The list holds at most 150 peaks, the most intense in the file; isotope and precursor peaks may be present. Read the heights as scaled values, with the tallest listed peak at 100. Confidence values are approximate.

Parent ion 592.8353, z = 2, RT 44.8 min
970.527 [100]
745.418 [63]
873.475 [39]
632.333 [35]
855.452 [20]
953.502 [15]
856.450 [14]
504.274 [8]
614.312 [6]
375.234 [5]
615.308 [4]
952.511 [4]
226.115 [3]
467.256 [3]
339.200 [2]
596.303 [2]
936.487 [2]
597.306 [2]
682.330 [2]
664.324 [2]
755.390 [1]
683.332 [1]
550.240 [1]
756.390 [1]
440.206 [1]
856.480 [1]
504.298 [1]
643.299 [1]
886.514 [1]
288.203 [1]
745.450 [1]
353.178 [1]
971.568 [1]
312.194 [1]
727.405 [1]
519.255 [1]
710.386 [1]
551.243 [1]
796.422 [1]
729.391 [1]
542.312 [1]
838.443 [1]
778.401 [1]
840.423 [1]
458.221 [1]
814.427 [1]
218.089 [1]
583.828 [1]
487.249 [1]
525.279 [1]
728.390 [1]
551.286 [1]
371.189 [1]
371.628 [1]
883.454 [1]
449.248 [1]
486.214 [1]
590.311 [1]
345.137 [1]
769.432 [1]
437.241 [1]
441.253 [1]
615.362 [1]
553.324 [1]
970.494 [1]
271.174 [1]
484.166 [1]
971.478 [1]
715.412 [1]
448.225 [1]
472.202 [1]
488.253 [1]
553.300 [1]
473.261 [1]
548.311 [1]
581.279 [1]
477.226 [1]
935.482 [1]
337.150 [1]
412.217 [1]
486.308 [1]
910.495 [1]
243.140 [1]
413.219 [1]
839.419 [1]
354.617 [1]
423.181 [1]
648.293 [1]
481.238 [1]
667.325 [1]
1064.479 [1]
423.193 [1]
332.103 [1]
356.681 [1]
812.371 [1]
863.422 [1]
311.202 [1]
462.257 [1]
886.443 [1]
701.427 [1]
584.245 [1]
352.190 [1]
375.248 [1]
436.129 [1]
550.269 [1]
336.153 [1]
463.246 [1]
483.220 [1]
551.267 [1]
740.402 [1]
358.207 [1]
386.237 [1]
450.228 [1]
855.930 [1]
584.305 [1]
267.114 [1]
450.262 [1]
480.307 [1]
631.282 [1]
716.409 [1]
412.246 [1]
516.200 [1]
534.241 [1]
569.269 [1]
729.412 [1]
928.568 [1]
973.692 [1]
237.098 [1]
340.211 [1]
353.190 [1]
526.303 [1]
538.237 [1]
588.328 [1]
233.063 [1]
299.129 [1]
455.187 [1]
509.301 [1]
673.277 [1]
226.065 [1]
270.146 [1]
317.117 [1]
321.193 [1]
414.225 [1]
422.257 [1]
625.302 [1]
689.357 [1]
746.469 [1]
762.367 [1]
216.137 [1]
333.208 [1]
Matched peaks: y8 (970.527) | y6 (745.418) | y7 (873.475) | y5 (632.333) | y8-NH3 (953.502) | y4 (504.274) | y3 (375.234) | y5-NH3 (615.308) | y8-H2O (952.511) | int PQ (226.115) | int PQIQ (467.256) | int LPQ (339.200) | int PQIQE (596.303) | int PQIQE M+1 (597.306) | int PQIQES (683.332) | y2 (288.203) | int IQE-H2O (353.178) | b3 (312.194) | y6-H2O (727.405) | y9^2+ (542.312) | int IQES (458.221) | precursor-H2O^2+ (583.828) | y4-NH3 (487.249) | y6-NH3 (728.390) | int IQE (371.189) | int QES (345.137) | y7^2+ (437.241) | y2-NH3 (271.174) | y4-NH3 M+1 (488.253) | y3-NH3 (358.207)
Putative peptide: TLPQIQESIR
Confidence: 0.99
Modified residues: none; Precursor mass error: -0.0 ppm; Share of listed intensity explained: 75%; Bonds covered: 8 of 9

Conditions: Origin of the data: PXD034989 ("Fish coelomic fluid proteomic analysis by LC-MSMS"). Digestion enzyme: trypsin. The mass spectrometer was timsTOF Pro.